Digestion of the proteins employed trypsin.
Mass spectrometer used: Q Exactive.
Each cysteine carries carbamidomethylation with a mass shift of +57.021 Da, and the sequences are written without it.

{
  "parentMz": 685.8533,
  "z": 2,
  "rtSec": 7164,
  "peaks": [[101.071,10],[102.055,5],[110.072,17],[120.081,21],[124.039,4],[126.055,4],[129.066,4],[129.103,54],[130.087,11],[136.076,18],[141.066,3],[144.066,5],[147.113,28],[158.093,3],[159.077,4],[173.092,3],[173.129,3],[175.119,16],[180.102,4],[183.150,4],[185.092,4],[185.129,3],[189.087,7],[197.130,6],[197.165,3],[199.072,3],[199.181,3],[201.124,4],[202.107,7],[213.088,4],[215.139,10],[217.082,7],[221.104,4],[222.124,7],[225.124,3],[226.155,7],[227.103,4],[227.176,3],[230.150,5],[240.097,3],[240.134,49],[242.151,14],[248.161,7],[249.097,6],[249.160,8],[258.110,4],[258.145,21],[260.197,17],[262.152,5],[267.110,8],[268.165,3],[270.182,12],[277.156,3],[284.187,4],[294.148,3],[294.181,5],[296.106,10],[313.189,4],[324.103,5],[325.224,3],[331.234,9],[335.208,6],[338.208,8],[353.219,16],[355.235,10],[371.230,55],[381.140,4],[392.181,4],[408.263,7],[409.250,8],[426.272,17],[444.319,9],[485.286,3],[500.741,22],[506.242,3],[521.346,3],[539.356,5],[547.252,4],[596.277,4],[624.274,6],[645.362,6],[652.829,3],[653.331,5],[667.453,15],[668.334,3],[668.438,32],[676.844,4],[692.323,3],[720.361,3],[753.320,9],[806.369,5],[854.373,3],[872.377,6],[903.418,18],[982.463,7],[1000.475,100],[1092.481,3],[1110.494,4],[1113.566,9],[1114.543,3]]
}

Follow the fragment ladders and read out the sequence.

The 2+ precursor ion, m/z 685.8533, has neutral mass 1369.692 Da.

y ladder (C-terminus first), start = water + proton (19.018):
y1 147.113: +128.095 = K
y2 248.161: +101.048 = T
y4 506.242: +258.081 = tentatively E + E
y5 692.323: +186.081 = W
y6 806.369: +114.046 = N
y7 903.418: +97.049 = P
y8 1000.475: +97.057 = P
y9 1113.566: +113.091 = L/I
Step from the last y ion to MH+: 257.13 = perhaps A + W, or E + K, or R + T (order unknown)

b ladder, read from the N-terminal end, beginning with a proton (1.007):
b2 258.145: +257.138 = perhaps E + K, or R + T (order unknown)
b3 371.230: +113.085 = L/I

Combined: (257.138 Da)LPPNW(258.081 Da)TK. These steps give only the mass of each gap. L stands for leucine or isoleucine, which have the same mass.

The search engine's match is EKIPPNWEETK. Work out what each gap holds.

Gap 257.138 -> EK (257.138)
Gap 258.081 -> EE (258.085)
Peptide mass: 1369.688 Da (calculated).

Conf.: confident
Peak labels:
a1: 102.055
y1-H2O: 129.103
y1-NH3: 130.087
y1: 147.113
a2: 230.150
b2-H2O: 240.134
y2: 248.161
b2: 258.145
b3-H2O: 353.219
b3: 371.230
y8++: 500.741
y4: 506.242
p-H2O++: 676.844
y5: 692.323
int(PPNWEE): 753.320
y6: 806.369
y7: 903.418
y8-H2O: 982.463
y8: 1000.475
y9: 1113.566